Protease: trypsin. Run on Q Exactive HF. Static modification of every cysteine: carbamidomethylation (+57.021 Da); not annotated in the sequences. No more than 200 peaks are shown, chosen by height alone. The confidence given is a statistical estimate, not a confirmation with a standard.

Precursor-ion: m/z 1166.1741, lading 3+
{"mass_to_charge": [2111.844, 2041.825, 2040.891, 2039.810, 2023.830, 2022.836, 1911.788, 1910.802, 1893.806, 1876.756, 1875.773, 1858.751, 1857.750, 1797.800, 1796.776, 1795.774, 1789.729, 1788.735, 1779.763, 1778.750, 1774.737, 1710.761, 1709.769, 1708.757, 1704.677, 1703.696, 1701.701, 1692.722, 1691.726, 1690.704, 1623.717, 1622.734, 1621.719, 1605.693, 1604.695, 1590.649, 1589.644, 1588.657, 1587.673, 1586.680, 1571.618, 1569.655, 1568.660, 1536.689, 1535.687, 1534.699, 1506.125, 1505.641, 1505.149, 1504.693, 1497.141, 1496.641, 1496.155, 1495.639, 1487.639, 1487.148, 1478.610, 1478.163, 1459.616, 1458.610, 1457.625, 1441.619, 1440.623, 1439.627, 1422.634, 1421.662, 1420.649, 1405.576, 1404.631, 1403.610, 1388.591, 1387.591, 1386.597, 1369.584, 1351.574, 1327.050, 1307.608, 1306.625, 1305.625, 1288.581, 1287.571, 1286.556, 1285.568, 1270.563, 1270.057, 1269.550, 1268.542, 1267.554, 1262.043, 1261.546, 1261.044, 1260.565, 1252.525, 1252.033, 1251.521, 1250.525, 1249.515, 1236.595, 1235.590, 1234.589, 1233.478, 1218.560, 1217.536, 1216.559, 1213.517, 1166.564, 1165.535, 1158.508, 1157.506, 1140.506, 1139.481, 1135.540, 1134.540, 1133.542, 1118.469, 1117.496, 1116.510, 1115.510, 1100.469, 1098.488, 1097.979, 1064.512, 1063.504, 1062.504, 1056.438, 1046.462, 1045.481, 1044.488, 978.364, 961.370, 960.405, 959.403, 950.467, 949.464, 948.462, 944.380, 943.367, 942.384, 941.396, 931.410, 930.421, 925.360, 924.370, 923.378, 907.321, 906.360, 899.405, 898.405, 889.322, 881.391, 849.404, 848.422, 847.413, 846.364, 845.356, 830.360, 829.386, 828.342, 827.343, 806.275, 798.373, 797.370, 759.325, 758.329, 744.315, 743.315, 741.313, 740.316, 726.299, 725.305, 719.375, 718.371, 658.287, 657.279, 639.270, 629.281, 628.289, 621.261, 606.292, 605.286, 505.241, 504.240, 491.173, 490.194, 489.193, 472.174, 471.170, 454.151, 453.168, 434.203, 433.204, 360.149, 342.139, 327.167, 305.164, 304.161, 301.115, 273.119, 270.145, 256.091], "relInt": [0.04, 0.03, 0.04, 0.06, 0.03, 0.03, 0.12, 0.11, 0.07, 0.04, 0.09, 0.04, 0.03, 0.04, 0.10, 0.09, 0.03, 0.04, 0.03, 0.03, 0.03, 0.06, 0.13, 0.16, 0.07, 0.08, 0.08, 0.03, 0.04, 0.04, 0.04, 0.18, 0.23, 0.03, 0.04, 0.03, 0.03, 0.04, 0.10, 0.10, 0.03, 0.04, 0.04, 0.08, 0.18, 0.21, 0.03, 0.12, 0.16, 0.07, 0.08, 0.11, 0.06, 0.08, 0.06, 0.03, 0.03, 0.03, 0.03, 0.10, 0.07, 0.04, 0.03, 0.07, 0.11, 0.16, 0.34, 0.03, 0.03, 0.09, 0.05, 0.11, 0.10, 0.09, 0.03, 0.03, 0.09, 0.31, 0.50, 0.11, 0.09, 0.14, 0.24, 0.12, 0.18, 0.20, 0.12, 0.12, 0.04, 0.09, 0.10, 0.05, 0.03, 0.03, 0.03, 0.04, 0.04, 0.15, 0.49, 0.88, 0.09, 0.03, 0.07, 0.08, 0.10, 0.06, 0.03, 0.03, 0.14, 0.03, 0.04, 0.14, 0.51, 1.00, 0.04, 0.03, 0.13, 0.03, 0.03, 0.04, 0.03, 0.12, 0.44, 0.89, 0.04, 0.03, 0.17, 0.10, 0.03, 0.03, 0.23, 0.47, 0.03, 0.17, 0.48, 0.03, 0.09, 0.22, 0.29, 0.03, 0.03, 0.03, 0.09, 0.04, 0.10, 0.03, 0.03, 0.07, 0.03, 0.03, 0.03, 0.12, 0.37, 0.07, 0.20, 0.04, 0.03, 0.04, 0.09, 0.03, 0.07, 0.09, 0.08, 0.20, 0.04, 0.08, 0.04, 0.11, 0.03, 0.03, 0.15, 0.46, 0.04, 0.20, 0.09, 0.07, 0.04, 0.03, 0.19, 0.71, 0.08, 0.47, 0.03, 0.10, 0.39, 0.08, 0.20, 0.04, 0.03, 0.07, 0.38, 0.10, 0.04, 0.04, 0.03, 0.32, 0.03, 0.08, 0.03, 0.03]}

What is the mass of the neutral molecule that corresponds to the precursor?
3495.500 Da = 3 × (m/z − 1.00728).

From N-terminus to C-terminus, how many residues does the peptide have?
34 amino acid residues.

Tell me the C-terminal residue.
Arginine, R.

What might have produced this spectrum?
SQGSEPATSNPTQTAEDSSSNDATANTELTAEER
Probability correct: 99%
Other contenders: none in contention

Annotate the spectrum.
304.161 y2; 433.204 y3; 504.240 y4; 605.286 y5; 718.371 y6; 847.413 y7; 948.462 y8; 1062.504 y9; 1133.542 y10; 1234.589 y11; 1305.625 y12; 1420.649 y13; 1534.699 y14; 1621.719 y15; 1708.757 y16; 1795.774 y17; 898.405 y17++; 1910.802 y18; 1269.550 y24++; 273.119 b3; 360.149 b4; 489.193 b5; 657.279 b7; 758.329 b8; 845.356 b9; 959.403 b10; 1157.506 b12; 1285.568 b13; 1386.597 b14; 1457.625 b15; 1586.680 b16; 1701.701 b17; 1788.735 b18; 1875.773 b19; 1044.488 y9-H2O; 1045.481 y9-NH3; 1116.510 y10-NH3; 1216.559 y11-H2O; 1288.581 y12-NH3; 1403.610 y13-NH3; 1604.695 y15-NH3; 1778.750 y17-NH3; 1893.806 y18-NH3; 2022.836 y19-NH3; 1260.565 y24-H2O++; 1261.044 y24-NH3++; 1495.639 y29-H2O++; 256.091 b3-NH3; 342.139 b4-H2O; 639.270 b7-H2O; 740.316 b8-H2O; 827.343 b9-H2O; 941.396 b10-H2O; 942.384 b10-NH3; 1139.481 b12-H2O; 1267.554 b13-H2O; 1268.542 b13-NH3; 1369.584 b14-NH3; 1439.627 b15-H2O; 1568.660 b16-H2O; 1857.750 b19-H2O; 931.410 a10; 270.145 internal-PAT; 301.115 internal-NDA; 327.167 internal-PTQ; 628.289 internal-PTQTAE; 305.164 y2 isotope; 434.203 y3 isotope; 490.194 b5 isotope; 505.241 y4 isotope; 606.292 y5 isotope; 658.287 b7 isotope; 719.375 y6 isotope; 741.313 b8-H2O isotope; 828.342 b9-H2O isotope; 846.364 b9 isotope; 848.422 y7 isotope; 949.464 y8 isotope; 950.467 y8 2nd isotope; 960.405 b10 isotope; 1063.504 y9 isotope; 1064.512 y9 2nd isotope; 1134.540 y10 isotope; 1135.540 y10 2nd isotope; 1158.508 b12 isotope; 1235.590 y11 isotope; 1236.595 y11 2nd isotope; 1261.546 y24-NH3++ isotope; 1262.043 y24-NH3++ 2nd isotope; 1270.057 y24++ isotope; 1270.563 y24++ 2nd isotope; 1306.625 y12 isotope; 1387.591 b14 isotope; 1388.591 b14 2nd isotope; 1421.662 y13 isotope; 1440.623 b15-H2O isotope; 1441.619 b15-H2O 2nd isotope; 1569.655 b16-H2O isotope; 1587.673 b16 isotope; 1605.693 y15-NH3 isotope; 1622.734 y15 isotope; 1709.769 y16 isotope; 1710.761 y16 2nd isotope; 1779.763 y17-NH3 isotope; 1789.729 b18 isotope; 1796.776 y17 isotope; 1858.751 b19-H2O isotope; 2023.830 y19-NH3 isotope

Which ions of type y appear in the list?
y2, y3, y4, y5, y6, y7, y8, y9, y10, y11, y12, y13, y14, y15, y16, y17, y18 and y24.

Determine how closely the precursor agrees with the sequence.
The m/z should be 1166.1737 in theory, so the error is +0.3 ppm.

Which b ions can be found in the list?
b3, b4, b5, b7, b8, b9, b10, b12, b13, b14, b15, b16, b17, b18 and b19.

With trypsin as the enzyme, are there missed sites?
None were missed.